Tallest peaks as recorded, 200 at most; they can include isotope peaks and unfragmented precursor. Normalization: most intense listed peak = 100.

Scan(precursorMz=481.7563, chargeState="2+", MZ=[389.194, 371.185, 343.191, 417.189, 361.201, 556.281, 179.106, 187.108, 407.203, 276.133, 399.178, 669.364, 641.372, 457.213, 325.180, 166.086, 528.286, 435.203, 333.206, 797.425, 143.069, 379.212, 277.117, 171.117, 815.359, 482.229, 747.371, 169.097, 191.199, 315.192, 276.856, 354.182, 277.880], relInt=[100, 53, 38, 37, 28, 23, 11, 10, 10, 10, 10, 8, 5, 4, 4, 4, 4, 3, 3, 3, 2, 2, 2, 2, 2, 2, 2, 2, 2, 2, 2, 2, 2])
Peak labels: y1 at 166.09 | y2-H2O at 276.13 | y2-NH3 at 277.12 | b4 at 457.21 | a5 at 528.29 | b5 at 556.28 | a6 at 641.37 | b6 at 669.36 | b7 at 797.43
Call: S[Formyl]RGQVIQF (very low, 25%); alternatively [Formyl]-SRGQVIQF (very low, 15%)
Observed mass: 961.498 Da

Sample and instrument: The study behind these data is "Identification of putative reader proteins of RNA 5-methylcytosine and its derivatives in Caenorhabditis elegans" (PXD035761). The analysed material came from Caenorhabditis elegans. Conditions of this sample: material: whole worm lysate, RNA bait pulldown; time: gravid adult; medium: NGM plates with E. coli HB101. Digested with trypsin. MS/MS acquired on Q Exactive. Processing: isotope clusters collapsed and converted to charge 1; other peaks left as measured.